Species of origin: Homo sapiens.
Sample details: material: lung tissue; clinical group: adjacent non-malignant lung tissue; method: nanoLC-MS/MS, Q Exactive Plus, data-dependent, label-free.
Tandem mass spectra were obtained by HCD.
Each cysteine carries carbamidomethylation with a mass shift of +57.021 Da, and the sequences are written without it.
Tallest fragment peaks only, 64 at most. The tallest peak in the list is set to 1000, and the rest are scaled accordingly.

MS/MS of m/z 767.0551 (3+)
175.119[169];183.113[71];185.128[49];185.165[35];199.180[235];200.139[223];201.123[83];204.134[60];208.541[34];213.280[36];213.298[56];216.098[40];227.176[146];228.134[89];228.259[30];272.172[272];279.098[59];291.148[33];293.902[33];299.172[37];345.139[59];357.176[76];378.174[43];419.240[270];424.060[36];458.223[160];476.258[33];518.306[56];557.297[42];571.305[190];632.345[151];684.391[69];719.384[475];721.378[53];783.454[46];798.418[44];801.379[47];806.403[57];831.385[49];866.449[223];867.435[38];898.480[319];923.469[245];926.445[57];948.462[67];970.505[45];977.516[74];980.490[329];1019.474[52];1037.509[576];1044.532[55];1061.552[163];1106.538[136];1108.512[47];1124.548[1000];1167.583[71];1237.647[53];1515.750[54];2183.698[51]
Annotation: y1 at 175.119; internal IS-H2O at 183.113; a2 at 199.180; internal IS at 201.123; internal TN at 216.098; b2 at 227.176; y2 at 272.172; internal DY at 279.098; internal TNE at 345.139; internal NEI at 357.176; y3 at 419.240; internal ITNE at 458.223; y4 at 518.306; b5 at 571.305; y5 at 632.345; b6 at 684.391; y6 at 719.384; b7 at 783.454; y7 at 866.449; b8 at 898.480; y8 at 923.469; y9 at 980.490; y10 at 1037.509; b9-NH3 at 1044.532; b9 at 1061.552; y11-H2O at 1106.538; y11 at 1124.548; y12 at 1237.647
Peptide: LITNEIVDYISGGGFSNVFPR isolated at M+1
Match probability: 90%
Modified residues: none
Elemental formula: C105H160N26O32
Explained intensity: 77%
Cleavages seen: 17 of 20
From protein: Tripeptidyl-peptidase 1 (TPP1, O14773)
Location: 398-418
Taxon: Homo sapiens
Order taken from the database: T3-E5